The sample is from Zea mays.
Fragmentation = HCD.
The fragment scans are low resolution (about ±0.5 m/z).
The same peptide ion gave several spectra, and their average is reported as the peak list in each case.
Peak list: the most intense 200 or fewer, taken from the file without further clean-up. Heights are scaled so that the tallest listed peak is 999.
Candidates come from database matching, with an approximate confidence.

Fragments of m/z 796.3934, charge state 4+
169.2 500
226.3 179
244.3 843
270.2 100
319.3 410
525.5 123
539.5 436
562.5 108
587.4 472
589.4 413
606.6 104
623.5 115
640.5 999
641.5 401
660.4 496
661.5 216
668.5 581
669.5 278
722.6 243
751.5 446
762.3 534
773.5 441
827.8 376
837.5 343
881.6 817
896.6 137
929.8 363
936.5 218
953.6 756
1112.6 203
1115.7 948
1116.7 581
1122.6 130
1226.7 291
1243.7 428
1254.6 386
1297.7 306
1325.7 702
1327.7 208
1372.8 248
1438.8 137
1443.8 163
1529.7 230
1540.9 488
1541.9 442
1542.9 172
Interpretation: GFNVLHPMGWDAFGLPAEQYAIQTGTHPK
Reliability: confident, 99%
Runners-up: -
Chemical formula: C147H212N38O40S | Cleavages seen: 16 of 28
Identified fragments:
640.5 → y6
1115.7 → y10
244.3 → y2
881.6 → y8
953.6 → b9
1325.7 → b12
1116.7 → y10 13C
668.5 → b6
1540.9 → y14
1541.9 → y14 13C
539.5 → y5
1243.7 → y11
319.3 → b3
641.5 → y6 13C
1254.6 → b11
827.8 → y15^2+
929.8 → y17^2+
1226.7 → y11-17 or a11
669.5 → b6 13C
1372.8 → y12
722.6 → y13^2+
1529.7 → b14
936.5 → b9-17
226.3 → y2-18
1443.8 → y13
896.6 → b8
1122.6 → b10-17
623.5 → y6-17
270.2 → y5^2+